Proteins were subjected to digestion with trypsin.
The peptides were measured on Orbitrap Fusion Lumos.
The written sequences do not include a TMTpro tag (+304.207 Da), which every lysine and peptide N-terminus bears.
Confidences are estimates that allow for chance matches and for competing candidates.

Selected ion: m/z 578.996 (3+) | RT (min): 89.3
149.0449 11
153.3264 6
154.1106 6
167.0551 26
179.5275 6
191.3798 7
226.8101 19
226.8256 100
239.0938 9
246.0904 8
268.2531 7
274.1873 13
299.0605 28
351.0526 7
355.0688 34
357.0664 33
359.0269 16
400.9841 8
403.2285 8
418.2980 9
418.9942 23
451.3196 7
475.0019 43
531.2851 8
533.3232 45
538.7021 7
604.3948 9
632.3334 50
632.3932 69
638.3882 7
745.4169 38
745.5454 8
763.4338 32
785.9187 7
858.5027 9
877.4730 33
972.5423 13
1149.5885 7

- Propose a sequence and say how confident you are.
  {"IDVMNLLTQEVR": 0.99}

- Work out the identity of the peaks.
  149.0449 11 ?
153.3264 6 ?
154.1106 6 ?
167.0551 26 ?
179.5275 6 ?
191.3798 7 ?
226.8101 19 ?
226.8256 100 ?
239.0938 9 ?
246.0904 8 int(MN)
268.2531 7 ?
274.1873 13 y2
299.0605 28 ?
351.0526 7 ?
355.0688 34 ?
357.0664 33 ?
359.0269 16 ?
400.9841 8 ?
403.2285 8 y3
418.2980 9 b1
418.9942 23 ?
451.3196 7 ?
475.0019 43 ?
531.2851 8 y4
533.3232 45 b2
538.7021 7 ?
604.3948 9 a3
632.3334 50 y5
632.3932 69 b3
638.3882 7 ?
745.4169 38 y6
745.5454 8 ?
763.4338 32 b4
785.9187 7 ?
858.5027 9 y7
877.4730 33 b5
972.5423 13 y8
1149.5885 7 ?